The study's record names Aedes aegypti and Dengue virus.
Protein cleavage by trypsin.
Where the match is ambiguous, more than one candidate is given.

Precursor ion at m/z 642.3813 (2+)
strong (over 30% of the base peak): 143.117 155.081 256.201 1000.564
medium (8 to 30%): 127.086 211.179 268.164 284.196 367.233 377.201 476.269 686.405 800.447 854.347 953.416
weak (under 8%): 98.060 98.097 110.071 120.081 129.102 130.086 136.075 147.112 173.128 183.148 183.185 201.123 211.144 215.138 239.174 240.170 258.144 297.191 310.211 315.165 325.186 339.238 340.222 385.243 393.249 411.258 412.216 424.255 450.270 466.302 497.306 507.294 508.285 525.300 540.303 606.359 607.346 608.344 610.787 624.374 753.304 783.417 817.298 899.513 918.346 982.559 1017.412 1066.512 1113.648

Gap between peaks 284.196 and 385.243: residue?
gap=101.047; residue=threonine (T); residue mass=101.048

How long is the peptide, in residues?
Number of residues: 11.

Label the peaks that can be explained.
147.112: y_1 +K
377.201: y_3 +TE
476.269: y_4 +V
686.405: y_6 +PI
800.447: y_7 +N
899.513: y_8 +V
1000.564: y_9 +T
1113.648: y_10 +I
284.196: b_2 +[Carbamidomethyl]-LI
385.243: b_3 +T
129.102: y_1-H2O
130.086: y_1-NH3
258.144: y_2-H2O
783.417: y_7-NH3
982.559: y_9-H2O
367.233: b_3-H2O
466.302: b_4-H2O
143.117: a_1
256.201: a_2
173.128: int. TV-CO
183.148: int. PI-CO
201.123: int. TV
211.144: int. PI
215.138: int. IT
310.211: int. PIV
315.165: int. TVN
325.186: int. NPI
411.258: int. PIVT
412.216: int. TVNP
424.255: int. VNPI
540.303: int. PIVTE

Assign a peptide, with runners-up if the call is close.
[Carbamidomethyl]-LITVNPIVTEK 0.85

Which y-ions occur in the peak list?
y1, y3, y4, y6, y7, y8, y9 and y10.

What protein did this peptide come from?
Genome polyprotein (A0A1S6Q9R3, Dengue virus), residues 631 to 641 (shared; other genes: 370).